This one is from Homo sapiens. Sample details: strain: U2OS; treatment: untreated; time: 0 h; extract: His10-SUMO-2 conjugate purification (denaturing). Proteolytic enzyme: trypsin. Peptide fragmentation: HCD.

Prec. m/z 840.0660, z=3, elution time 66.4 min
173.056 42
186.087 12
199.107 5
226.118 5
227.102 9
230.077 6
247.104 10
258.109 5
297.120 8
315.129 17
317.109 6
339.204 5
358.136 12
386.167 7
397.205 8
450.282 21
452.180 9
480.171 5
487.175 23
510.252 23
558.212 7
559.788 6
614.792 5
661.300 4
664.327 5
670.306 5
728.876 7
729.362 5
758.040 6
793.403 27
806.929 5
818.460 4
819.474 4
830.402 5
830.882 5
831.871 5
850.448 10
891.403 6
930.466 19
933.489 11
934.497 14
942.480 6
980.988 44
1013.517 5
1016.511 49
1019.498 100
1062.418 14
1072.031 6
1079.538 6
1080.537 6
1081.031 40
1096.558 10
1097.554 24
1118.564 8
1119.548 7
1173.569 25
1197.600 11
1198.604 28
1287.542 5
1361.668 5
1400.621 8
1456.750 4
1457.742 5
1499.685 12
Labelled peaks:
y3: 450.28
y6: 793.40
y6(2+): 397.21
y8: 1019.50
y8(2+): 510.25
y9: 1118.56
y9(2+): 559.79
y12: 1456.75
y12(2+): 728.88
y13(2+): 806.93
y14(2+): 850.45
y15(2+): 930.47
y16(2+): 980.99
y17(2+): 1016.51
y18(2+): 1081.03
y20(2+): 1173.57
b1: 173.06
b2: 230.08
b3: 358.14
b4: 487.18
b5: 558.21
b9: 1062.42
b11: 1287.54
b12: 1400.62
b13: 1499.69
y18-H2O(2+): 1072.03
int(GQ): 186.09
int(PE-CO): 199.11
int(PQ): 226.12
int(PE): 227.10
int(QE): 258.11
int(GQE-H2O): 297.12
int(GQE): 315.13
int(PQI): 339.20
int(GQEA): 386.17
y12 iso1: 1457.74
Best match: (carb)-EGQEATC(cam)SRPQIVPEPMDFRK [firm, 99%]
Chemical formula: C105H168N32O36S2
Calculated mass: 2517.1740 Da
Share of listed intensity explained: 73%
Bond coverage: 14 of 20
Precursor neutral mass: 2517.176 Da
Order not shown by the fragments: P10-Q11, P14-E15, P16-D18, F19-K21